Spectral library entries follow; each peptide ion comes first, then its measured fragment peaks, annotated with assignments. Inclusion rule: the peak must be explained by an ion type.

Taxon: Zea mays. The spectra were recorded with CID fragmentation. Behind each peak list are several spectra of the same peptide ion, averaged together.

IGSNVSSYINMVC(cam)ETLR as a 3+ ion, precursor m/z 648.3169
471.25	7	b5+
518.29	14	y4+
627.30	6	b7-H2O+
645.32	7	b7+
646.31	3	b7+ isotope
678.31	100	y5+
777.38	46	y6+
780.38	7	a8+
790.36	12	b8-H2O+
791.35	10	b8-NH3+
792.34	3	b8-NH3+ isotope
808.37	18	b8+
908.42	19	y7+
921.46	7	b9+
1022.46	27	y8+
1035.50	16	b10+
1166.53	5	b11+
Confidence: very strong

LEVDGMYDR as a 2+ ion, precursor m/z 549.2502
243.13	15	b2+
272.13	6	y2-H2O+
403.16	2	int VDGM
453.20	12	y3+
584.24	3	y4+
641.26	51	y5+
739.27	4	y6-NH3+
756.29	71	y6+
855.35	100	y7+
966.39	7	y8-H2O+
984.40	35	y8+
Confidence: very strong

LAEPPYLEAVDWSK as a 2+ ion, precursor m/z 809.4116
314.16	10	b3+
535.24	5	y4+
604.29	6	y10++
634.31	5	y5+
652.82	100	y11++
705.35	3	y6+
717.34	6	y12++
717.85	6	y12++ isotope
784.41	4	b7+
834.39	9	y7+
913.46	2	b8+
947.47	6	y8+
1207.58	9	y10+
1304.64	7	y11+
Confidence: very strong

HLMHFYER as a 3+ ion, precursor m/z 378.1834
223.15	2	a2+
251.15	32	b2+
311.13	4	int FY
364.18	36	b3-H2O+
376.17	10	y5++
382.18	15	b3+
441.69	6	y6++
450.20	8	y3-NH3+
467.21	42	y3+
614.28	100	y4+
734.32	4	y5-NH3+
751.34	2	y5+
882.39	15	y6+
Confidence: strong

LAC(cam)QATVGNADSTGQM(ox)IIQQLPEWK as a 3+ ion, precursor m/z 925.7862
333.19	8	y2+
473.21	10	b4+
544.25	15	b5+
559.28	100	y4+
627.28	10	b6-H2O+
672.36	26	y5+
726.35	25	b7-H2O+
744.36	28	b7+
800.42	20	y6+
911.45	10	y7-NH3+
915.42	11	b9+
928.47	45	y7+
986.46	13	b10+
1016.49	8	y18++
1016.98	12	y18++ isotope
1041.56	27	y8+
1101.49	7	b11+
1116.53	5	y20++
1154.64	8	y9+
Confidence: very strong